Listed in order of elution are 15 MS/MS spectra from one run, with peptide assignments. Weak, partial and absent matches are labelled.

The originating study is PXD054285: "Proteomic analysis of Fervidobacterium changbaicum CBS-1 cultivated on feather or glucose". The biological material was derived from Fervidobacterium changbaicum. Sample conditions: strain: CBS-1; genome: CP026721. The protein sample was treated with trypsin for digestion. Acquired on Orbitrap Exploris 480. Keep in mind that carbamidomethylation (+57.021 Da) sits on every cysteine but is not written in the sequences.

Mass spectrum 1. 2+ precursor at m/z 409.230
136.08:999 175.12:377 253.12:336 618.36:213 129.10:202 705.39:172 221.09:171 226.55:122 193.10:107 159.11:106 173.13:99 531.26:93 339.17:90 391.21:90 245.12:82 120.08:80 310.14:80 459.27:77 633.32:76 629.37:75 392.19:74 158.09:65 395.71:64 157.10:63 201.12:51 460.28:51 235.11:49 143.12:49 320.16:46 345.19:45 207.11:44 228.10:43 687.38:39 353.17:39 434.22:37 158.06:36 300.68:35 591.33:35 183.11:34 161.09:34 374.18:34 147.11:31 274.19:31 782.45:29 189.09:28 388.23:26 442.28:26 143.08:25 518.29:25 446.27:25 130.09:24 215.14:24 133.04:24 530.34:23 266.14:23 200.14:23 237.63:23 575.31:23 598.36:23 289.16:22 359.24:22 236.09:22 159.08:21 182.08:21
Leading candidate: STGIAVGGR
Reliability: leaning, 70%
Fragment annotation:
175.12,y1
459.27,y5
629.37,y7
158.09,y1-NH3
228.10,b3-H2O
161.09,a2
189.09,b2
388.23,y4
289.16,y3

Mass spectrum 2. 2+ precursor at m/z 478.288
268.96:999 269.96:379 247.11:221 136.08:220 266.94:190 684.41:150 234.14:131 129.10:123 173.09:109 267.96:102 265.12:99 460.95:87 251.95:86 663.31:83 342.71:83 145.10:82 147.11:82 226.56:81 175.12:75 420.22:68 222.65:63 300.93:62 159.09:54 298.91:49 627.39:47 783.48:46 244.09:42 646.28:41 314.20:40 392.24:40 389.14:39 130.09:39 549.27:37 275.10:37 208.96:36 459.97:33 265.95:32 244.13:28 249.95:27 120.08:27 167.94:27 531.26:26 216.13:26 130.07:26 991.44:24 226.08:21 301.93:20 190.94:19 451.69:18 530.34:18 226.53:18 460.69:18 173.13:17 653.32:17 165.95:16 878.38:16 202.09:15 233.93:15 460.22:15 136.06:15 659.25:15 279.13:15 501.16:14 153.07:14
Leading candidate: TAVGPGGLKR
Reliability: leaning, 80%
Fragment annotation:
684.41,y7
173.09,b2
342.71,y7++
145.10,a2
175.12,y1
627.39,y6
783.48,y8
314.20,y6++
392.24,y8++
530.34,y5

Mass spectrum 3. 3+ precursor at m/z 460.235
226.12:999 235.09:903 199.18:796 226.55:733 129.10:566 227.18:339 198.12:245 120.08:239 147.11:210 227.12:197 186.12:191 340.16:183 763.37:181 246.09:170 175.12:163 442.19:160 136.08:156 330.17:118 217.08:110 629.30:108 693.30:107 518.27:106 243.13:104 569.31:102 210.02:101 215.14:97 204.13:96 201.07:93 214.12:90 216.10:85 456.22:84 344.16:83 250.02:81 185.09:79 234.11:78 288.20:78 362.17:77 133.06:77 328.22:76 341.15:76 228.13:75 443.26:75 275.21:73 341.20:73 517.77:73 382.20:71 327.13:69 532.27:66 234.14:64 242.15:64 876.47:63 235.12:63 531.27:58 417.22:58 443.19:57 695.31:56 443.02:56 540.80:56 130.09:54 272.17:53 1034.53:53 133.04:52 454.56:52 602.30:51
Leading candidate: MNVGTIGHIDHGK
Reliability: fairly confident, 90%
Fragment annotation:
129.10,y1-H2O
147.11,y1
186.12,y2-H2O
763.37,y7
246.09,b2
569.31,y5
204.13,y2
456.22,y4
341.20,y3
517.77,y10++
382.20,y7++
876.47,y8
130.09,y1-NH3
1034.53,y10
454.56,precursor-NH3+++

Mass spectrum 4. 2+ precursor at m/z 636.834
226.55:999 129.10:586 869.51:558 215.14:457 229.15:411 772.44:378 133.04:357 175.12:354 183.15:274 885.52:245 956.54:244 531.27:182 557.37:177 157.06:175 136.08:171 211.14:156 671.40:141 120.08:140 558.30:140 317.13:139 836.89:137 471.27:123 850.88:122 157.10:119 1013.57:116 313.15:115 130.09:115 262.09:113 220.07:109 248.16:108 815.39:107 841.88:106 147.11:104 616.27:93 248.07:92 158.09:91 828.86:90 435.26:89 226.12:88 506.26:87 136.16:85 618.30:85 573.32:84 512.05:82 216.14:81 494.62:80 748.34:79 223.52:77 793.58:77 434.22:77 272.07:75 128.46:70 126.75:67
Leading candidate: VGCSPTNPLVTK
Reliability: confident, 99%
Fragment annotation:
129.10,a2
869.51,y8
133.04,immonium C(cam)
956.54,y9
557.37,y5
671.40,y6
317.13,b3
157.10,b2
313.15,int(PTN)
130.09,y1-NH3
248.16,y2
147.11,y1
435.26,y8++

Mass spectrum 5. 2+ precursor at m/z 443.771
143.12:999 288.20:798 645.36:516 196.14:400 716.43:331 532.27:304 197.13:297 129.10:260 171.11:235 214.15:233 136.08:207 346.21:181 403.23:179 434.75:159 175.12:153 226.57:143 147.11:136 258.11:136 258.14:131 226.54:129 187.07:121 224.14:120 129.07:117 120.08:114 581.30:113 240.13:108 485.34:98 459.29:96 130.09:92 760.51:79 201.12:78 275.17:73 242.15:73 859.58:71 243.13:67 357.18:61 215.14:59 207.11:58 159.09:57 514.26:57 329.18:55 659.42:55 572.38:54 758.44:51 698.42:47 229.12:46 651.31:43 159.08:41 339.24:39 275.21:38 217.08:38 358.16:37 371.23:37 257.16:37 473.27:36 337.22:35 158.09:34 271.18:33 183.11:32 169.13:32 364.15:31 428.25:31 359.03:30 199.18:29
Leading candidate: GLGSLIAQK
Reliability: confident, 99%
Fragment annotation:
143.12,a2
716.43,y7
129.10,y1-H2O
171.11,b2
346.21,y3
147.11,y1
258.14,y2-NH3
459.29,y4
130.09,y1-NH3
275.17,y2
329.18,y3-NH3
659.42,y6
572.38,y5
698.42,y7-H2O
371.23,int(LGSL)
257.16,y2-H2O
428.25,b5

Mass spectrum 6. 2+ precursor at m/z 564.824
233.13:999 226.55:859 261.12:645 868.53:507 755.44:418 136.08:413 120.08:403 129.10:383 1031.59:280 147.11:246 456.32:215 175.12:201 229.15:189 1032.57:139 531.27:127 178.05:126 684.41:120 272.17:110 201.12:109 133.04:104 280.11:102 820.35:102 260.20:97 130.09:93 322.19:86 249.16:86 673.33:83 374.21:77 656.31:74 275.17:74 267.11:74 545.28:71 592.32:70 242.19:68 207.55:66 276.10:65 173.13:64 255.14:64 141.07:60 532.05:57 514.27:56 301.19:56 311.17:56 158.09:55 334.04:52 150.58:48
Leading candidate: PYIANNPVLK
Reliability: confident, 99%
Fragment annotation:
233.13,a2
261.12,b2
868.53,y8
755.44,y7
136.08,immonium Y
129.10,y1-H2O
1031.59,y9
147.11,y1
456.32,y4
684.41,y6
260.20,y2
130.09,y1-NH3
673.33,b6
374.21,b3
656.31,b6-NH3
242.19,y2-H2O
311.17,int(NPV)

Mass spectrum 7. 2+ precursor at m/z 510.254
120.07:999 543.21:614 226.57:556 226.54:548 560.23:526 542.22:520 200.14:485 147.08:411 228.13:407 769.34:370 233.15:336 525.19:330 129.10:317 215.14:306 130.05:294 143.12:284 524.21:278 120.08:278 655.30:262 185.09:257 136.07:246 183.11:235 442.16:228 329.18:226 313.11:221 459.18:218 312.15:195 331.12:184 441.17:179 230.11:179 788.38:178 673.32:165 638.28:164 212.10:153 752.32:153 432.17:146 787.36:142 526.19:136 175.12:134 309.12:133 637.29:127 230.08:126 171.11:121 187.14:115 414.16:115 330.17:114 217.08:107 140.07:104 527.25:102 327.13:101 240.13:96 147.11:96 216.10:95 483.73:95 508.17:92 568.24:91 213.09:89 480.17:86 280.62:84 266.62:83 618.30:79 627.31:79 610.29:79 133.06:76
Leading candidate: QTNDTINLT
Reliability: confident, 99%
Fragment annotation:
120.07,y1
543.21,b5-NH3
560.23,b5
542.22,b5-H2O
769.34,b7-H2O
233.15,y2
215.14,y2-H2O
655.30,b6-H2O
442.16,b4-NH3
329.18,y3-H2O
313.11,int(TND-H2O)
459.18,b4
331.12,int(TND)
441.17,b4-H2O
230.11,b2
673.32,b6
212.10,b2-H2O
432.17,int(TNDT)
787.36,b7
330.17,y3-NH3
327.13,b3-NH3
213.09,b2-NH3

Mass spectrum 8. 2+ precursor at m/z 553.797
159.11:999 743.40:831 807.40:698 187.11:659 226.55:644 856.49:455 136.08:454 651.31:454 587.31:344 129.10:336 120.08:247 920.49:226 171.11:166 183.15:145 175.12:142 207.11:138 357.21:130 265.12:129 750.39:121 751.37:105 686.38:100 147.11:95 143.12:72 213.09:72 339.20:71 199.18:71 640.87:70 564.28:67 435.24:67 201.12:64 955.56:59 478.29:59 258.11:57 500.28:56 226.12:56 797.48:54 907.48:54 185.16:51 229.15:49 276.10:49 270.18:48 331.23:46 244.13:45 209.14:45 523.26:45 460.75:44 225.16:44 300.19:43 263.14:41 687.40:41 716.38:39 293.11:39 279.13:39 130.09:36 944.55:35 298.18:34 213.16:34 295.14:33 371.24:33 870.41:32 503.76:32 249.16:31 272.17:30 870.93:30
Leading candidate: SVIGVSELM[+15.9949]R
Reliability: confident, 99%
Fragment annotation:
159.11,a2
743.40,y7-CH4SO
807.40,y7
187.11,b2
856.49,y8-CH4SO
651.31,y5
587.31,y5-CH4SO
920.49,y8
175.12,y1
357.21,b4
750.39,y6
686.38,y6-CH4SO
339.20,b4-H2O
564.28,y4
435.24,y3
226.12,int(GVS-H2O)
270.18,int(VIG)
244.13,int(GVS)
460.75,y8++
300.19,b3
371.24,y3-CH4SO

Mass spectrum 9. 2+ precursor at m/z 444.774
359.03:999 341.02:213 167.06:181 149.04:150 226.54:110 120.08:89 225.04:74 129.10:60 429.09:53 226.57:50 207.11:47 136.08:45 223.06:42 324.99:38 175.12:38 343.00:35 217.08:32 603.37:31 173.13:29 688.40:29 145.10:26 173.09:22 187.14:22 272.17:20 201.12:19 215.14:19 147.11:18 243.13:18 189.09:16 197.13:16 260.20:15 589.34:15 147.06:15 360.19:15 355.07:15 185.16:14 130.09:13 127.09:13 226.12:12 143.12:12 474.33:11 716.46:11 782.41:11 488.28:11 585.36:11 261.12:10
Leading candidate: ATIELTIK
Reliability: fairly confident, 85%
Fragment annotation:
129.10,y1-H2O
603.37,y5
145.10,a2
173.09,b2
147.11,y1
260.20,y2
130.09,y1-NH3
474.33,y4
716.46,y6
585.36,y5-H2O

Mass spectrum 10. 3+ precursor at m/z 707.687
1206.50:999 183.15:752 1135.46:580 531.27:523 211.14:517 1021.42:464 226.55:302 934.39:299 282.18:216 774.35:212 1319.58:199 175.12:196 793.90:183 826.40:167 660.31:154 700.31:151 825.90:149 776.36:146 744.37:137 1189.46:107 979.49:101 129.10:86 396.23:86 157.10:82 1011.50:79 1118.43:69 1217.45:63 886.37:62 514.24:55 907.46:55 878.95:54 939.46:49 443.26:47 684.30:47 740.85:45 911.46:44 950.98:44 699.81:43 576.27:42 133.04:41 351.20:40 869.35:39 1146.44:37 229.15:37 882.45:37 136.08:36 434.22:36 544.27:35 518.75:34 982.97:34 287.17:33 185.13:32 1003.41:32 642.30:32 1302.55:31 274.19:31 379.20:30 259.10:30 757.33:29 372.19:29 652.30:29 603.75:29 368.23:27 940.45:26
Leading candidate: VGSGGIVAITDDRCM[+15.9949]VEVAR
Reliability: fairly confident, 90%
Fragment annotation:
175.12,y1
793.90,y14-CH4SO++
826.40,y14++ iso1
825.90,y14++
776.36,y13++
744.37,y13-CH4SO++
979.49,y19-CH4SO++
129.10,a2
157.10,b2
1011.50,y19++
907.46,y17-CH4SO++
939.46,y17++
684.30,y11++
740.85,y12++
950.98,y18-CH4SO++
576.27,y9++
133.04,immonium C(cam)
882.45,y15++
544.27,y9-CH4SO++
518.75,y8++
982.97,y18++
287.17,y5++
652.30,y11-CH4SO++

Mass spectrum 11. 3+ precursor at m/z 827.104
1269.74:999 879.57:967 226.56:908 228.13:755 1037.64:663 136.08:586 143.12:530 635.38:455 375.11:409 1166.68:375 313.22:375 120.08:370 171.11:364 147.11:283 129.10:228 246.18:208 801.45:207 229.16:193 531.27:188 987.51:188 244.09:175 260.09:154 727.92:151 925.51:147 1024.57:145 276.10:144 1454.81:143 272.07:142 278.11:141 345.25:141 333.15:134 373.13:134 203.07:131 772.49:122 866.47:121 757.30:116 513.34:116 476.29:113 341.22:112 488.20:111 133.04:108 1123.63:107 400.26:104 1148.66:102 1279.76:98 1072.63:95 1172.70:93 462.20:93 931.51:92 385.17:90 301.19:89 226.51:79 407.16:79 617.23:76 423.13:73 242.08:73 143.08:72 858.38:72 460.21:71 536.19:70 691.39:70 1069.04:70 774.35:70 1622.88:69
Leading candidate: GLGLYNEEFGQPTGEIKEGIVVK selected as M+2
Reliability: confident, 99%
Fragment annotation:
1269.74,y12
228.13,b3
136.08,immonium Y
143.12,a2
635.38,y12++
313.22,a4
120.08,immonium F
171.11,b2
147.11,y1
129.10,y1-H2O
246.18,y2
801.45,y15++
229.16,y2-NH3
987.51,y18++
244.09,int(NE)
727.92,y14++
1454.81,y14
278.11,int(YN)
345.25,y3
333.15,int(FGQ)
373.13,int(NEE)
772.49,y7
341.22,b4
1172.70,y11
462.20,int(EFGQ)
385.17,int(PTGE)
407.16,int(YNE)
1069.04,y19++

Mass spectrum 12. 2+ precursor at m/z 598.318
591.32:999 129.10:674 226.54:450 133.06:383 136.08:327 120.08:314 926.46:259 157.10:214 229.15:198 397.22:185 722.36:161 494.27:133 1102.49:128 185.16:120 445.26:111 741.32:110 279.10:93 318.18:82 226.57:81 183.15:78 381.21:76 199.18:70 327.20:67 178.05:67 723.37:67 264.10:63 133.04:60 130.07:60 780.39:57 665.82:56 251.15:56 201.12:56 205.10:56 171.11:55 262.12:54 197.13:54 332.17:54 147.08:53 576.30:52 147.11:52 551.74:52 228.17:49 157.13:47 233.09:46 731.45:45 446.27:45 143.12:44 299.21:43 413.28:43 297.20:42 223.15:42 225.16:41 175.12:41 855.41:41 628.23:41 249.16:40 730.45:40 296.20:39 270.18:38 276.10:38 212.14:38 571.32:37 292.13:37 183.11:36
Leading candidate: GVIGFMPPHLQ
Reliability: confident, 99%
Fragment annotation:
591.32,y5
129.10,a2
120.08,immonium F
926.46,y8
157.10,b2
397.22,y3
722.36,y6
494.27,y4
445.26,int(PPHL)
318.18,int(IGF)
327.20,b4
251.15,int(HL)
205.10,int(GF)
171.11,int(IG)
332.17,int(PPH)
147.08,y1
143.12,int(IG-CO)
299.21,a4
223.15,int(HL-CO)
270.18,b3

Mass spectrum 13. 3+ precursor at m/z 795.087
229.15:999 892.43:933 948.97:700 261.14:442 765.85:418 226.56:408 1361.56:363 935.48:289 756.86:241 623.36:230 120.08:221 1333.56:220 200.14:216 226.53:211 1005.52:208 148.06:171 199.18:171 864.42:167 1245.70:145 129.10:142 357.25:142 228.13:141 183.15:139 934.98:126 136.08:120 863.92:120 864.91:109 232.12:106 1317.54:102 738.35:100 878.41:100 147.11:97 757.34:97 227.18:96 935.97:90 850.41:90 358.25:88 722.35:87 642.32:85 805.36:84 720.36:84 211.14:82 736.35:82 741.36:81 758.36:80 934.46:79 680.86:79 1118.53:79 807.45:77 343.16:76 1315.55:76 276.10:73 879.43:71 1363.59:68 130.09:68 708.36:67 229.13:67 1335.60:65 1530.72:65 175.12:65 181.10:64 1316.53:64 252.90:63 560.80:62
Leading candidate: TRLGLHEGAGQYCSPVGLIILE
Reliability: confident, 99%
Fragment annotation:
892.43,b17++
948.97,b18++
261.14,y2
765.85,b14++
756.86,b14-H2O++
1005.52,b19++
148.06,y1
864.42,b16++ iso1
136.08,immonium Y
863.92,b16++
757.34,b14-NH3++
722.35,b13++
642.32,b12++
807.45,b7
1530.72,b14
560.80,b11++

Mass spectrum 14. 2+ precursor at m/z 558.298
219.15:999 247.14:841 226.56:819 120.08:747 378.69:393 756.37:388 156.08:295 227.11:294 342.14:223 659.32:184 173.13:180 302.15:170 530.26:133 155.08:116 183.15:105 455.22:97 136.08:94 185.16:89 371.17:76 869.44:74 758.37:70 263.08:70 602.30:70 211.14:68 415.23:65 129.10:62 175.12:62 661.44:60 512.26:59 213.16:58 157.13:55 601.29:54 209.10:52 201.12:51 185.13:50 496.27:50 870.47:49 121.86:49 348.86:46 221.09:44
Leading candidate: FVLPGFIDAH
Reliability: confident, 99%
Fragment annotation:
219.15,a2
247.14,b2
120.08,immonium F
378.69,y7++
756.37,y7
156.08,y1
227.11,y2
342.14,y3
659.32,y6
302.15,int(PGF)
530.26,int(PGFID)
155.08,int(PG)
183.15,int(LP-CO)
455.22,y4
185.16,int(VL-CO)
869.44,y8
602.30,y5
211.14,int(LP)
415.23,int(LPGF)
213.16,int(VL)
209.10,y2-H2O

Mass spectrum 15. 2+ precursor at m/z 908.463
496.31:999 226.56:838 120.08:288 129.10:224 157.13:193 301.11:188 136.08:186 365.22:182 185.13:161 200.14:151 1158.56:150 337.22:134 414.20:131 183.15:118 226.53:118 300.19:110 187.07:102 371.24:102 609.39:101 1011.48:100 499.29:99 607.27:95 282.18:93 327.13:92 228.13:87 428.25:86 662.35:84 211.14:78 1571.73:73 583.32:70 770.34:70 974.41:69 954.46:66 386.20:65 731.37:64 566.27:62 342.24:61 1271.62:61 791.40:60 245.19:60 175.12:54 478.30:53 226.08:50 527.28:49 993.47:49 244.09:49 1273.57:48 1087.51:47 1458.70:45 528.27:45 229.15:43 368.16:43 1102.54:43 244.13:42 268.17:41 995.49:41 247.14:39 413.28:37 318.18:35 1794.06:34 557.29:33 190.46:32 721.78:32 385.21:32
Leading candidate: AIKDAYEYGFLGENIL
Reliability: confident, 99%
Fragment annotation:
120.08,immonium F
157.13,a2
301.11,int(GEN)
136.08,immonium Y
185.13,b2
1158.56,b10
414.20,int(LGEN)
1011.48,b9
499.29,b5
428.25,b4
662.35,b6
1571.73,b14
954.46,b8
1271.62,b11
791.40,b7
245.19,y2
527.28,y5-H2O
993.47,b9-H2O
528.27,y5-NH3
368.16,int(YGF)